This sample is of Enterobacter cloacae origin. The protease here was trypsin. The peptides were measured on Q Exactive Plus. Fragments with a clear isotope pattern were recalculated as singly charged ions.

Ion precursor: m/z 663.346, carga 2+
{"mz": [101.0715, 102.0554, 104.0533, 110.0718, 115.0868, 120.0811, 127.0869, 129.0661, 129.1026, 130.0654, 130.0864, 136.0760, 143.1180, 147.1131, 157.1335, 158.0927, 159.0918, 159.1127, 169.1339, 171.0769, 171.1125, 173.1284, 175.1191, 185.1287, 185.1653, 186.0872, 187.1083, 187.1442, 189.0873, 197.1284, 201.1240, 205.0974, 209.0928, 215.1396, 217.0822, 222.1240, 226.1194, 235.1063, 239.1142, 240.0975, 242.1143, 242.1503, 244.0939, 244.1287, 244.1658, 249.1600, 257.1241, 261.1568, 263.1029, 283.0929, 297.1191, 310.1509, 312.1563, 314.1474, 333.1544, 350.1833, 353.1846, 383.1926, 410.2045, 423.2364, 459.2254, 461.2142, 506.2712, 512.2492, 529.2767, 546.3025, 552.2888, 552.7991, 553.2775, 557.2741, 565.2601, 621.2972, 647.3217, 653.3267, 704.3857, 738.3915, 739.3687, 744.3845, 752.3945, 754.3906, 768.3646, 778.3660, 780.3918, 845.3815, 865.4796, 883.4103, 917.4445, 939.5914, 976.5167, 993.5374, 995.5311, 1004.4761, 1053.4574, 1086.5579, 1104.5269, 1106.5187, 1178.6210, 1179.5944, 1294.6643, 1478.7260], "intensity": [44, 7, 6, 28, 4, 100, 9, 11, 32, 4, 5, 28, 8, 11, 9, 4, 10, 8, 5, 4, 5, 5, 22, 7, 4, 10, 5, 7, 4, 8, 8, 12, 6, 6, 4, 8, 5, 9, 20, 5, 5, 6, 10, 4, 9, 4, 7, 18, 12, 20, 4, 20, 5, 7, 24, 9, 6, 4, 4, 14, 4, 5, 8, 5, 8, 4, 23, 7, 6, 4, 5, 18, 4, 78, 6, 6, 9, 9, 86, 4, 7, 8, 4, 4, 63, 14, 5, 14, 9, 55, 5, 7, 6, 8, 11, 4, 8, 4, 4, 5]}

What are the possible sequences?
{"FGQQLVTEFTR": "99%"}

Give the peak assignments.
101.0715 (Imm-Q), 102.0554 (Imm-E), 120.0811 (Imm-F), 158.0927 (y1-NH3), 173.1284 (internal VT-CO), 175.1191 (y1), 186.0872 (internal GQ), 201.1240 (internal VT), 205.0974 (b2), 242.1503 (internal QL), 257.1241 (internal QQ), 314.1474 (internal GQQ), 333.1544 (b3), 423.2364 (y3), 461.2142 (b4), 557.2741 (b5-NH3), 653.3267 (y5), 752.3945 (y6), 865.4796 (y7), 976.5167 (y8-NH3), 993.5374 (y8), 1178.6210 (y10)

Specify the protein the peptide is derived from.
DUF6531 domain-containing protein (N5E88_10855, A0AA42QYH1), residues 916 to 926; it is shared, with other genes numbering 8.

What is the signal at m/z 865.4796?
m/z 865.4796, ion y7, the last 7 residues (LVTEFTR), charge 1+.

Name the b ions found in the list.
b2, b3 and b4.